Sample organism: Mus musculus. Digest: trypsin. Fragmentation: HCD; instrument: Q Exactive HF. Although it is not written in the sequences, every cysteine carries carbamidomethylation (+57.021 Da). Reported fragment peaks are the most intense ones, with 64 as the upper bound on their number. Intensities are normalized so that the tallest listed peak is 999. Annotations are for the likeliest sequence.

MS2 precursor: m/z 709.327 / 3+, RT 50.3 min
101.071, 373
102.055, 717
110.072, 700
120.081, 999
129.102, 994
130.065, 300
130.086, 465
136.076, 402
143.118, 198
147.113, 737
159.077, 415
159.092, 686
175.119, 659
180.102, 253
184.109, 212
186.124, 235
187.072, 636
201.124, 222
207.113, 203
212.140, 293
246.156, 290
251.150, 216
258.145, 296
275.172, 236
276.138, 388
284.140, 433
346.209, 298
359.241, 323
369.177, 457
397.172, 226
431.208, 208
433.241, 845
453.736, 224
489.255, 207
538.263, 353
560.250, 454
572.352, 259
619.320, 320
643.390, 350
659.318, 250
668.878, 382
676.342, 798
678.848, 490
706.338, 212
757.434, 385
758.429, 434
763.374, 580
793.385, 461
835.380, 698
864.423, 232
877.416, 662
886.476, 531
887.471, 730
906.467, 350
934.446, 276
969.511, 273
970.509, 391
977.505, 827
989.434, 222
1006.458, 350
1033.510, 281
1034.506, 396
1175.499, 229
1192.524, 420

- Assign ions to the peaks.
  y1 +K at 147.113 | y2 +Q at 275.172 | y3 +A at 346.209 | y4 +S at 433.241 | y5 +W at 619.320 | y6 +G at 676.342 | y7 +S at 763.374 | y8 +N at 877.416 | y9 +E at 1006.458 | y11 +GE at 1192.524 | b2 +M(ox)K at 276.138 | b5 +PWF at 706.338 | b6 +E at 835.380 | b7 +V at 934.446 | y1-H2O at 129.102 | y1-NH3 at 130.086 | y2-NH3 at 258.145 | y6-NH3 at 659.318 | y9-NH3 at 989.434 | y11-NH3 at 1175.499 | b2-CH4SO at 212.140 | int(PWF) at 431.208 | int(PWFE) at 560.250 | imm(Q) at 101.071 | imm(E) at 102.055 | imm(F) at 120.081 | imm(W) at 159.092

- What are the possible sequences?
  M(ox)KPWFEVGEENSGWSAQK
Match confidence: very high

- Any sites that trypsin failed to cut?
  The peptide contains none.

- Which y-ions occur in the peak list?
  y1, y2, y3, y4, y5, y6, y7, y8, y9 and y11.

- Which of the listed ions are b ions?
  b2, b5, b6 and b7.